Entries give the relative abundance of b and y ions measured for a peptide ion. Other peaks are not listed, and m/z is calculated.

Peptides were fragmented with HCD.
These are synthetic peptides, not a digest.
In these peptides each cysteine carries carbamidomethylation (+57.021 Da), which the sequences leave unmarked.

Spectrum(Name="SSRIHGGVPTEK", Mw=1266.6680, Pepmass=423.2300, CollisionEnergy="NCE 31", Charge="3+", peak_list=[
    (147.113,53,"y1"),
    (175.071,4,"b2"),
    (237.632,22,"y4++"),
    (276.155,19,"y2"),
    (291.161,26,"b5++"),
    (319.672,24,"b6++"),
    (331.172,18,"b3"),
    (348.183,100,"b7++"),
    (377.203,21,"y3"),
    (397.717,82,"b8++"),
    (412.717,7,"y8++"),
    (444.257,13,"b4"),
    (446.243,9,"b9++"),
    (469.259,7,"y9++"),
    (474.256,88,"y4"),
    (496.767,8,"b10++"),
    (561.289,10,"b11++"),
    (573.324,4,"y5"),
    (581.315,20,"b5"),
    (590.825,6,"y11++"),
    (630.346,6,"y6"),
    (638.337,5,"b6"),
    (687.367,21,"y7"),
    (695.358,33,"b7"),
    (794.427,73,"b8"),
    (937.510,3,"y9"),
    (992.527,2,"b10")
])

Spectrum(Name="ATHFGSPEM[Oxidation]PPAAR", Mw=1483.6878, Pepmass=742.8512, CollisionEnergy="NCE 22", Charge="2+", peak_list=[
    (310.151,36,"b3"),
    (457.219,34,"b4"),
    (511.299,25,"y5"),
    (514.241,10,"b5"),
    (601.273,47,"b6"),
    (656.809,100,"y12++"),
    (707.333,7,"y13++"),
    (884.429,56,"y8"),
    (971.461,9,"y9"),
    (974.404,22,"b9"),
    (1028.483,55,"y10"),
    (1175.551,33,"y11")
])

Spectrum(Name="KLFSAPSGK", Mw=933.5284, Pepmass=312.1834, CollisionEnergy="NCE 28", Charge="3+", peak_list=[
    (147.113,37,"y1"),
    (194.613,73,"y4++"),
    (204.134,49,"y2"),
    (242.186,7,"b2"),
    (291.166,100,"y3"),
    (388.219,91,"y4"),
    (389.255,6,"b3"),
    (476.287,37,"b4"),
    (546.288,2,"y6"),
    (547.324,11,"b5")
])

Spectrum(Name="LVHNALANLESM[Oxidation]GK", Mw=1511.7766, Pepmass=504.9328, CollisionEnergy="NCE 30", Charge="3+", peak_list=[
    (147.113,11,"y1"),
    (204.134,19,"y2"),
    (268.153,9,"b5++"),
    (324.695,4,"b6++"),
    (340.668,5,"y6++"),
    (350.219,12,"b3"),
    (351.170,6,"y3"),
    (360.214,5,"b7++"),
    (438.202,87,"y4"),
    (464.262,14,"b4"),
    (535.299,73,"b5"),
    (567.244,100,"y5"),
    (648.383,52,"b6"),
    (680.328,35,"y6"),
    (719.420,36,"b7"),
    (794.371,25,"y7"),
    (833.463,52,"b8"),
    (865.408,16,"y8")
])

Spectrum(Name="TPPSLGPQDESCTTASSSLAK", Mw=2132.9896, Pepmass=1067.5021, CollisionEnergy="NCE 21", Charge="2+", peak_list=[
    (199.108,13,"b2"),
    (383.193,7,"b4"),
    (496.277,40,"b5"),
    (505.298,9,"y5"),
    (553.298,13,"b6"),
    (592.330,8,"y6"),
    (893.436,10,"b9"),
    (968.452,100,"y19++"),
    (1016.978,40,"y20++"),
    (1241.568,12,"y12"),
    (1542.674,10,"b15"),
    (1581.706,31,"y15"),
    (1638.728,31,"y16"),
    (1751.812,7,"y17"),
    (1916.854,9,"b19"),
    (1935.896,27,"y19")
])

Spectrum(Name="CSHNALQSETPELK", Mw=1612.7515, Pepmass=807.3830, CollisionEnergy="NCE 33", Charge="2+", peak_list=[
    (147.113,29,"y1"),
    (248.070,8,"b2"),
    (260.197,55,"y2"),
    (385.129,29,"b3"),
    (389.239,6,"y3"),
    (406.179,3,"b7++"),
    (486.292,100,"y4"),
    (499.172,33,"b4"),
    (514.217,2,"b9++"),
    (564.741,6,"b10++"),
    (570.209,43,"b5"),
    (587.340,27,"y5"),
    (677.788,2,"b12++"),
    (683.293,35,"b6"),
    (683.852,30,"y12++"),
    (716.383,8,"y6"),
    (727.368,6,"y13++"),
    (803.415,25,"y7"),
    (811.352,24,"b7"),
    (898.384,6,"b8"),
    (931.473,18,"y8"),
    (1027.426,14,"b9"),
    (1044.557,22,"y9"),
    (1115.594,22,"y10"),
    (1128.474,17,"b10"),
    (1229.637,22,"y11"),
    (1354.569,6,"b12"),
    (1366.696,3,"y12")
])

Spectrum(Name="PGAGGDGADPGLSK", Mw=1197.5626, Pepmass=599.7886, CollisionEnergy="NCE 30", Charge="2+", peak_list=[
    (147.113,12,"y1"),
    (155.081,17,"b2"),
    (226.119,16,"b3"),
    (234.145,16,"y2"),
    (283.140,7,"b4"),
    (340.162,4,"b5"),
    (347.229,3,"y3"),
    (455.188,25,"b6"),
    (487.233,2,"y11++"),
    (501.303,100,"y5"),
    (551.262,5,"y13++"),
    (583.247,3,"b8"),
    (698.274,65,"b9"),
    (744.389,16,"y8"),
    (852.348,4,"b11"),
    (859.416,9,"y9"),
    (916.437,7,"y10"),
    (965.432,4,"b12"),
    (973.458,10,"y11"),
    (1044.496,6,"y12"),
    (1052.464,4,"b13"),
    (1101.517,11,"y13")
])

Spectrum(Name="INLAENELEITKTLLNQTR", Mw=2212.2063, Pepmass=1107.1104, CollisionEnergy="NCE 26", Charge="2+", peak_list=[
    (175.119,13,"y1"),
    (228.134,36,"b2"),
    (341.218,34,"b3"),
    (404.225,16,"y3"),
    (412.255,15,"b4"),
    (518.268,40,"y4"),
    (541.298,17,"b5"),
    (631.352,50,"y5"),
    (744.436,31,"y6"),
    (784.384,40,"b7"),
    (836.965,40,"y14++"),
    (845.484,90,"y7"),
    (897.468,20,"b8"),
    (901.486,30,"y15++"),
    (937.005,47,"y16++"),
    (973.579,41,"y8"),
    (993.547,64,"y17++"),
    (1026.510,44,"b9"),
    (1050.568,37,"y18++"),
    (1074.627,100,"y9"),
    (1139.594,33,"b10"),
    (1187.711,56,"y10"),
    (1316.753,70,"y11"),
    (1429.837,65,"y12"),
    (1558.880,15,"y13"),
    (1582.869,15,"b14"),
    (1672.923,32,"y14"),
    (1801.965,17,"y15")
])

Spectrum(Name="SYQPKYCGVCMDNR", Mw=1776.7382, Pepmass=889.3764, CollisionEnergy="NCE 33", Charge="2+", peak_list=[
    (175.119,8,"y1"),
    (251.103,20,"b2"),
    (289.162,67,"y2"),
    (379.161,9,"b3"),
    (535.229,6,"y4"),
    (651.773,11,"y10++"),
    (695.260,16,"y5"),
    (700.299,74,"y11++"),
    (767.372,7,"b6"),
    (851.350,25,"y7"),
    (1011.380,48,"y8"),
    (1174.444,77,"y9"),
    (1243.523,6,"b10"),
    (1302.539,15,"y10"),
    (1399.592,100,"y11")
])

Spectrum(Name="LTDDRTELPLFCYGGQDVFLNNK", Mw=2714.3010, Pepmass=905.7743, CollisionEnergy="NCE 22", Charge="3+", peak_list=[
    (147.113,7,"y1"),
    (215.139,4,"b2"),
    (261.156,24,"y2"),
    (375.199,55,"y3"),
    (472.738,3,"b8++"),
    (488.283,39,"y4"),
    (521.264,29,"b9++"),
    (577.806,26,"b10++"),
    (627.809,27,"y11++"),
    (635.351,62,"y5"),
    (651.340,46,"b11++"),
    (707.825,31,"y12++"),
    (731.356,69,"b12++"),
    (734.420,15,"y6"),
    (781.359,26,"y13++"),
    (812.887,29,"b13++"),
    (831.384,21,"b7"),
    (841.398,22,"b14++"),
    (849.446,36,"y7"),
    (869.909,7,"b15++"),
    (886.427,59,"y15++"),
    (933.938,16,"b16++"),
    (942.969,8,"y16++"),
    (944.468,100,"b8"),
    (977.505,14,"y8"),
    (991.452,12,"b17++"),
    (1034.526,36,"y9"),
    (1040.986,32,"b18++"),
    (1091.548,94,"y10"),
    (1114.520,16,"b19++"),
    (1154.605,43,"b10"),
    (1171.062,14,"b20++"),
    (1228.084,6,"b21++"),
    (1254.611,45,"y11"),
    (1301.674,36,"b11"),
    (1414.642,22,"y12"),
    (1461.704,11,"b12"),
    (1561.710,6,"y13"),
    (1624.768,5,"b13")
])

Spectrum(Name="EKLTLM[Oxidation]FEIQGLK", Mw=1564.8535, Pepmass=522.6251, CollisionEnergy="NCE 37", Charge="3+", peak_list=[
    (147.113,92,"y1"),
    (258.145,30,"b2"),
    (260.197,17,"y2"),
    (317.218,59,"y3"),
    (371.229,16,"b3"),
    (445.277,42,"y4"),
    (558.361,100,"y5"),
    (687.404,53,"y6"),
    (834.472,96,"y7")
])